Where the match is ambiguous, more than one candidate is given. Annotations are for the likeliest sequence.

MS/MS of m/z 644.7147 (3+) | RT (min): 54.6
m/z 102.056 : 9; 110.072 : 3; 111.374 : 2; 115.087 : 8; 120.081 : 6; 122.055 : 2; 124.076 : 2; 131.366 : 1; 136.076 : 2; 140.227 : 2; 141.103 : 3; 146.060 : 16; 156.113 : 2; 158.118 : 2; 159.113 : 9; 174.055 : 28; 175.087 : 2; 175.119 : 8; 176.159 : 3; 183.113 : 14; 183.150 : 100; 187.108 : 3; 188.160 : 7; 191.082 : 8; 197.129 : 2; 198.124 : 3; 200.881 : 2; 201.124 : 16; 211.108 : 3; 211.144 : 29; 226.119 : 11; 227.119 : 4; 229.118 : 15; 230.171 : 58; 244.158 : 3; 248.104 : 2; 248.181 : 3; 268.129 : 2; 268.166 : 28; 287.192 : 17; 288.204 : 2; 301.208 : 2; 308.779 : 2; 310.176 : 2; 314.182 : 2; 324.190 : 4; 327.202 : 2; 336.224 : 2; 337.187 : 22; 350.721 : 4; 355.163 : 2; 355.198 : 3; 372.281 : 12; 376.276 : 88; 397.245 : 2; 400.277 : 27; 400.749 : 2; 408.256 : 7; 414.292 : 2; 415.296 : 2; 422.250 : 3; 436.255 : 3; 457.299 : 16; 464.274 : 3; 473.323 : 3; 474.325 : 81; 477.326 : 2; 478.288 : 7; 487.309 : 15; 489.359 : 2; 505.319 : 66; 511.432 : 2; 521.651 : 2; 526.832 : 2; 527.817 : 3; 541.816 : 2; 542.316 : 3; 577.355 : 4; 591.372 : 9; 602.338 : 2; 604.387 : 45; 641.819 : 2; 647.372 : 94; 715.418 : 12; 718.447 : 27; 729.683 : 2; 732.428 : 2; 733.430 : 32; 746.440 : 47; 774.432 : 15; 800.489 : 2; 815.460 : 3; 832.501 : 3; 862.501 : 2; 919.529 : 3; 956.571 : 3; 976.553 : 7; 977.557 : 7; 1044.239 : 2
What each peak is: y1 (376.276), y2 (505.319), y3 (604.387), y4 (733.430), y5 (832.501), y6 (919.529), y7 (976.553), b1 (287.192), b2 (400.277), b3 (457.299), b4 (647.372), b5 (746.440), b7 (956.571), y2-H2O (487.309), y2-H2O++ (244.158), y4-H2O (715.418), a2 (372.281), a5 (718.447), int SV-CO (159.113), int PI-CO (183.150), int SV (187.108), int VP (197.129), int VE-CO (201.124), int VE-H2O (211.108), int PI (211.144), int VE (229.118), int GW[Trp->Kynurenin] (248.104), int PIG (268.166), int PIGS (355.198), immonium E (102.056), whole tag (230.171), y7 13C (977.557)
Match: [TMT6plex]-GIGW[Trp->Kynurenin]VPIGSVEVEK[TMT6plex] (0.90)
Elemental formula: C83[13C]8H148N18[15N]2O25
Mass error: +4.6 ppm
Explained intensity: 68%
Bond coverage: 12 of 13
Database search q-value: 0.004

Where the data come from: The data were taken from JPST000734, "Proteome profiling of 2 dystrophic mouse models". Sample source (organism): Mus musculus. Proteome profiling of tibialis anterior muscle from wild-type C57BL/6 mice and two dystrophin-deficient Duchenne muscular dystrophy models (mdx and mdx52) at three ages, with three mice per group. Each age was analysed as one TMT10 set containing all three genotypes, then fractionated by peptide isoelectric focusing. Conditions of this sample: strain: C57BL/6 background; material: tibialis anterior muscle; health: mixed: healthy and Duchenne muscular dystrophy models; time: 80 weeks of age; multiplexed genotypes: wild type, mdx, mdx52 (3 mice each); fraction: IEF fraction 61. Digestion: trypsin. Note that the data were acquired on Q Exactive with HCD fragmentation.